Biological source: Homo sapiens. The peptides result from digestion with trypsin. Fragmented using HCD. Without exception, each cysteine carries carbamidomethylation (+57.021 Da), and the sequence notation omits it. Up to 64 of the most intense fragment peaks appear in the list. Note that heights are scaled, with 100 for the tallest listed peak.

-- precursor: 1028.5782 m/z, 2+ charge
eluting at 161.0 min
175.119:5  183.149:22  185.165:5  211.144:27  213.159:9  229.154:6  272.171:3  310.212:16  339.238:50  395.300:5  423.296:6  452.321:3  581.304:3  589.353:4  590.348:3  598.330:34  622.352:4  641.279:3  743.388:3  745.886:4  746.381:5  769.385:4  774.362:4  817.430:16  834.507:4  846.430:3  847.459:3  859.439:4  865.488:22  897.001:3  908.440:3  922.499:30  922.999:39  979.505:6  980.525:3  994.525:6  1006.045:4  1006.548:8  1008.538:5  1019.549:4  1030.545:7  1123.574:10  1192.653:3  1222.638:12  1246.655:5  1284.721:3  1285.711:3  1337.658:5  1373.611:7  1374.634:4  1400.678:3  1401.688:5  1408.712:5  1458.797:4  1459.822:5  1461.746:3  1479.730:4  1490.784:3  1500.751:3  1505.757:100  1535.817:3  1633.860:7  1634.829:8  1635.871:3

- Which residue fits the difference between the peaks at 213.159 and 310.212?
  That is a gap of 97.053, so it matches proline (P) (residue mass 97.053).

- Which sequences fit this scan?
  VLPIKPADVEEPAVPQTPR
How sure: 99%

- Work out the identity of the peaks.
  175.119	y1
272.171	y2
598.330	y5
865.488	y8
994.525	y9
1123.574	y10
1222.638	y11
1337.658	y12
1408.712	y13
1505.757	y14
1633.860	y15
817.430	y15++
922.499	y17++
213.159	b2
310.212	b3
423.296	b4
834.507	b8
581.304	y5-NH3
185.165	a2
395.300	a4
183.149	LP-CO internal
211.144	LP internal
339.238	PIK internal
452.321	LPIK internal
622.352	PIKPAD internal
641.279	PADVEE internal
922.999	y17++ M+1

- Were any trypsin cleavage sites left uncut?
  No site was missed.

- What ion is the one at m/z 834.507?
  Ion b8 is the peak at m/z 834.507: the first 8 residues (VLPIKPAD), charge 1+.

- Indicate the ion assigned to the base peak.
  The annotation at m/z 1505.757 is y14, which stands for the last 14 residues (PADVEEPAVPQTPR), charge 1+.